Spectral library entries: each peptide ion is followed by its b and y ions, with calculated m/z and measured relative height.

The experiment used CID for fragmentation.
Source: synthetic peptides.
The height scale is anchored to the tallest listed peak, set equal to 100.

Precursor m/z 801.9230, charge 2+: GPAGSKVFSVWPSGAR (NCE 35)
```text
• 226.12 / 1% (b3)
• 246.16 / 1% (y2)
• 283.14 / 2% (b4)
• 303.18 / 1% (y3)
• 370.17 / 4% (b5)
• 390.21 / 2% (y4)
• 416.22 / 2% (b9^2)
• 430.22 / 1% (y8^2)
• 487.26 / 45% (y5)
• 498.27 / 13% (b6)
• 553.29 / 2% (y10^2)
• 597.34 / 25% (b7)
• 607.32 / 1% (b12^2)
• 617.34 / 7% (y11^2)
• 673.34 / 56% (y6)
• 679.35 / 2% (b14^2)
• 689.37 / 19% (y13^2)
• 714.87 / 5% (b15^2)
• 724.89 / 6% (y14^2)
• 744.40 / 23% (b8)
• 772.41 / 20% (y7)
• 773.41 / 27% (y15^2)
• 831.44 / 8% (b9)
• 859.44 / 45% (y8)
• 930.50 / 32% (b10)
• 1006.51 / 100% (y9)
• 1105.58 / 64% (y10)
• 1116.58 / 39% (b11)
• 1213.64 / 2% (b12)
• 1233.67 / 11% (y11)
• 1300.67 / 1% (b13)
• 1320.71 / 3% (y12)
• 1357.69 / 1% (b14)
• 1377.73 / 6% (y13)
• 1428.73 / 3% (b15)
• 1448.76 / 3% (y14)
```

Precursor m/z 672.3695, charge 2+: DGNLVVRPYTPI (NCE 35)
```text
• 229.15 / 45% (y2)
• 287.10 / 12% (b3)
• 330.20 / 6% (y3)
• 400.18 / 18% (b4)
• 423.25 / 1% (y7^2)
• 426.24 / 2% (b8^2)
• 472.78 / 1% (y8^2)
• 493.27 / 1% (y4)
• 499.25 / 34% (b5)
• 529.32 / 1% (y9^2)
• 558.30 / 8% (b10^2)
• 586.35 / 2% (y10^2)
• 590.32 / 48% (y5)
• 598.32 / 51% (b6)
• 606.82 / 14% (b11^2)
• 614.86 / 2% (y11^2)
• 746.42 / 80% (y6)
• 754.42 / 54% (b7)
• 845.49 / 85% (y7)
• 851.47 / 1% (b8)
• 944.56 / 39% (y8)
• 1014.54 / 9% (b9)
• 1057.64 / 3% (y9)
• 1115.58 / 100% (b10)
• 1171.68 / 1% (y10)
• 1212.64 / 1% (b11)
• 1228.70 / 1% (y11)
```

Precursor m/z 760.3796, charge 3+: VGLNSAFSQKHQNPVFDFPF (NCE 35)
```text
• 263.14 / 21% (y2)
• 270.18 / 1% (b3)
• 384.22 / 1% (b4)
• 410.21 / 4% (y3)
• 471.26 / 1% (b5)
• 525.23 / 1% (y4)
• 542.29 / 1% (b6)
• 585.31 / 1% (b11^2)
• 624.30 / 4% (y10^2)
• 649.34 / 1% (b12^2)
• 672.30 / 3% (y5)
• 689.36 / 1% (b7)
• 752.37 / 2% (y12^2)
• 771.37 / 1% (y6)
• 776.39 / 1% (b8)
• 795.89 / 1% (y13^2)
• 868.42 / 1% (y7)
• 869.42 / 1% (y14^2)
• 904.45 / 1% (b9)
• 904.94 / 1% (y15^2)
• 982.47 / 1% (y8)
• 1005.48 / 5% (y17^2)
• 1009.00 / 100% (b18^2)
• 1032.55 / 1% (b10)
• 1062.02 / 2% (y18^2)
• 1110.53 / 1% (y9)
• 1169.61 / 1% (b11)
• 1247.58 / 1% (y10)
• 1297.66 / 1% (b12)
• 1411.71 / 1% (b13)
• 1503.74 / 1% (y12)
• 1737.84 / 1% (y14)
```

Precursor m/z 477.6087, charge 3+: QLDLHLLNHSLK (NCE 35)
```text
• 147.11 / 2% (y1)
• 242.15 / 9% (b2)
• 242.65 / 4% (y4^2)
• 260.20 / 3% (y2)
• 299.67 / 4% (y5^2)
• 304.16 / 5% (b5^2)
• 347.23 / 10% (y3)
• 356.21 / 8% (y6^2)
• 357.18 / 6% (b3)
• 360.71 / 4% (b6^2)
• 412.75 / 40% (y7^2)
• 417.25 / 4% (b7^2)
• 474.27 / 1% (b8^2)
• 481.28 / 20% (y8^2)
• 484.29 / 4% (y4)
• 537.82 / 100% (y9^2)
• 586.31 / 32% (b10^2)
• 595.34 / 67% (y10^2)
• 598.33 / 20% (y5)
• 607.32 / 8% (b5)
• 651.88 / 15% (y11^2)
• 711.41 / 14% (y6)
• 720.40 / 2% (b6)
• 824.50 / 13% (y7)
• 1074.64 / 1% (y9)
```

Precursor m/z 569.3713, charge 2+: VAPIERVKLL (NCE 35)
```text
• 171.11 / 1% (b2)
• 245.19 / 2% (y2)
• 268.17 / 1% (b3)
• 333.70 / 1% (b6^2)
• 373.28 / 1% (y3)
• 379.25 / 1% (y6^2)
• 381.25 / 1% (b4)
• 383.23 / 1% (b7^2)
• 435.79 / 1% (y7^2)
• 447.28 / 1% (b8^2)
• 472.35 / 1% (y4)
• 484.32 / 100% (y8^2)
• 503.82 / 14% (b9^2)
• 510.29 / 1% (b5)
• 519.84 / 6% (y9^2)
• 628.45 / 1% (y5)
• 666.39 / 1% (b6)
• 757.49 / 2% (y6)
• 765.46 / 1% (b7)
• 870.58 / 1% (y7)
• 893.56 / 5% (b8)
• 967.63 / 6% (y8)
• 1006.64 / 1% (b9)
• 1038.67 / 1% (y9)
```

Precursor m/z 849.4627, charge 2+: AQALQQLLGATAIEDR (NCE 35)
```text
• 271.14 / 4% (b3)
• 290.15 / 5% (y2)
• 384.22 / 5% (b4)
• 419.19 / 19% (y3)
• 473.25 / 1% (y9^2)
• 512.28 / 4% (b5)
• 532.27 / 16% (y4)
• 593.82 / 1% (y11^2)
• 603.31 / 22% (y5)
• 640.34 / 6% (b6)
• 657.85 / 1% (y12^2)
• 704.36 / 37% (y6)
• 714.40 / 2% (y13^2)
• 749.91 / 3% (y14^2)
• 753.43 / 19% (b7)
• 775.39 / 22% (y7)
• 813.94 / 1% (y15^2)
• 832.42 / 100% (y8)
• 866.51 / 34% (b8)
• 923.53 / 12% (b9)
• 945.50 / 48% (y9)
• 994.57 / 23% (b10)
• 1058.58 / 23% (y10)
• 1095.62 / 12% (b11)
• 1166.65 / 6% (b12)
• 1186.64 / 22% (y11)
• 1279.74 / 18% (b13)
• 1314.70 / 17% (y12)
• 1408.78 / 4% (b14)
• 1427.79 / 4% (y13)
• 1498.82 / 4% (y14)
• 1523.81 / 2% (b15)
```

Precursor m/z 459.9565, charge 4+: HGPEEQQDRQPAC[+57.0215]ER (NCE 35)
```text
• 175.12 / 7% (y1)
• 195.09 / 2% (b2)
• 211.10 / 2% (b4^2)
• 232.60 / 1% (y3^2)
• 268.12 / 2% (y4^2)
• 275.62 / 8% (b5^2)
• 292.14 / 10% (b3)
• 304.16 / 5% (y2)
• 316.64 / 34% (y5^2)
• 339.65 / 29% (b6^2)
• 344.49 / 7% (y8^3)
• 380.67 / 9% (y6^2)
• 387.18 / 13% (y9^3)
• 402.51 / 37% (b10^3)
• 403.68 / 27% (b7^2)
• 421.18 / 38% (b4)
• 434.87 / 42% (b11^3)
• 458.72 / 1% (y7^2)
• 464.19 / 23% (y3)
• 472.88 / 6% (y11^3)
• 516.24 / 64% (y8^2)
• 535.23 / 7% (y4)
• 539.24 / 8% (b9^2)
• 548.25 / 23% (y13^3)
• 550.23 / 34% (b5)
• 567.25 / 17% (y14^3)
• 580.27 / 52% (y9^2)
• 603.27 / 100% (b10^2)
• 632.28 / 22% (y5)
• 644.30 / 15% (y10^2)
• 678.28 / 6% (b6)
• 687.31 / 6% (b12^2)
• 760.34 / 1% (y6)
• 767.33 / 1% (b13^2)
• 773.34 / 3% (y12^2)
• 806.34 / 1% (b7)
• 821.87 / 1% (y13^2)
• 921.37 / 1% (b8)
• 1077.47 / 1% (b9)
```

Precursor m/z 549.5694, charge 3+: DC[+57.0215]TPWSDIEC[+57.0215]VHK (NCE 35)
```text
• 192.12 / 1% (y3^2)
• 272.14 / 1% (y4^2)
• 276.06 / 9% (b2)
• 284.17 / 1% (y2)
• 336.66 / 1% (y5^2)
• 377.11 / 5% (b3)
• 383.24 / 1% (y3)
• 393.20 / 3% (y6^2)
• 494.23 / 2% (y8^2)
• 543.27 / 3% (y4)
• 587.27 / 5% (y9^2)
• 635.80 / 88% (y10^2)
• 660.24 / 1% (b5)
• 672.31 / 2% (y5)
• 686.32 / 100% (y11^2)
• 747.28 / 1% (b6)
• 750.80 / 1% (b12^2)
• 766.34 / 1% (y12^2)
• 785.40 / 1% (y6)
• 862.30 / 1% (b7)
• 900.42 / 1% (y7)
• 975.39 / 1% (b8)
• 987.46 / 1% (y8)
• 1104.43 / 1% (b9)
• 1173.54 / 1% (y9)
• 1270.59 / 1% (y10)
```

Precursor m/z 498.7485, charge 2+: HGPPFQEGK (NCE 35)
```text
• 147.11 / 1% (y1)
• 195.09 / 44% (b2)
• 195.10 / 44% (b4^2)
• 204.13 / 14% (y2)
• 231.12 / 1% (y4^2)
• 268.63 / 1% (b5^2)
• 292.14 / 1% (b3)
• 333.18 / 6% (y3)
• 353.18 / 1% (y6^2)
• 389.19 / 1% (b4)
• 397.19 / 1% (b7^2)
• 401.71 / 13% (y7^2)
• 430.22 / 8% (y8^2)
• 461.24 / 3% (y4)
• 536.26 / 6% (b5)
• 608.30 / 2% (y5)
• 664.32 / 12% (b6)
• 705.36 / 11% (y6)
• 793.36 / 32% (b7)
• 802.41 / 100% (y7)
• 850.38 / 8% (b8)
• 859.43 / 58% (y8)
```

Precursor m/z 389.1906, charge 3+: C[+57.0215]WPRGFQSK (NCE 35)
```text
• 147.11 / 4% (y1)
• 181.61 / 1% (y3^2)
• 234.14 / 2% (y2)
• 255.14 / 1% (y4^2)
• 283.65 / 1% (y5^2)
• 300.64 / 1% (b4^2)
• 329.15 / 3% (b5^2)
• 347.12 / 10% (b2)
• 361.70 / 8% (y6^2)
• 362.20 / 2% (y3)
• 402.68 / 1% (b6^2)
• 410.23 / 100% (y7^2)
• 444.17 / 1% (b3)
• 466.71 / 1% (b7^2)
• 503.27 / 10% (y8^2)
• 509.27 / 3% (y4)
• 510.23 / 6% (b8^2)
• 566.29 / 3% (y5)
• 600.27 / 1% (b4)
• 657.29 / 1% (b5)
• 722.39 / 1% (y6)
• 804.36 / 1% (b6)
• 819.45 / 1% (y7)
• 932.42 / 1% (b7)
```